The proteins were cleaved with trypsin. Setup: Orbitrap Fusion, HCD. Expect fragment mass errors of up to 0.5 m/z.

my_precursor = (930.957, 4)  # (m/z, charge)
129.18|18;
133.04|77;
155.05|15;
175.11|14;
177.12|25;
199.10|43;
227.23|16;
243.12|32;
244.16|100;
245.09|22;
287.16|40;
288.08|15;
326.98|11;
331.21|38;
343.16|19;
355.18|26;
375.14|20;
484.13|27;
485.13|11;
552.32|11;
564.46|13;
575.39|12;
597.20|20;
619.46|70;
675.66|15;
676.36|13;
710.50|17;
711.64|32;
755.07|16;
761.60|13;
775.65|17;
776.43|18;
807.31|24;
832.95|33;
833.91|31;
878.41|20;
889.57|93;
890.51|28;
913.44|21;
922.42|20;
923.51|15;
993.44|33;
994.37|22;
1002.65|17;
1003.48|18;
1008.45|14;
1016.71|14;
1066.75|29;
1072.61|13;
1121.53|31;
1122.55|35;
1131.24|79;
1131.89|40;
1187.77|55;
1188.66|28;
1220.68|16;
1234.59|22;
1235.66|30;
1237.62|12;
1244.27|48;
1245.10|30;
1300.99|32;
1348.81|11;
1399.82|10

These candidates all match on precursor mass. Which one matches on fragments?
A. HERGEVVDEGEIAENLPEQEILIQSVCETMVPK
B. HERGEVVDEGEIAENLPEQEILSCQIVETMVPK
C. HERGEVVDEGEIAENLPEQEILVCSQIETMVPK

The answer is A. Series b and y, matched ions: 24 for A, 21 for B and 21 for C.

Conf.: firm
Peak labels: 244.16 y2, 343.16 y3, 575.39 y5, 993.44 y9, 1121.53 y10, 1234.59 y11, 922.42 b8, 1237.62 b11, 619.46 b11++, 832.95 b15++, 889.57 b16++, 1002.65 b18++, 1066.75 b19++, 1131.24 b20++, 1187.77 b21++, 1244.27 b22++, 1300.99 b23++, 129.18 y1-H2O, 711.64 b19+++ or b13++, 807.31 y7 or b7, 994.37 y9 M+1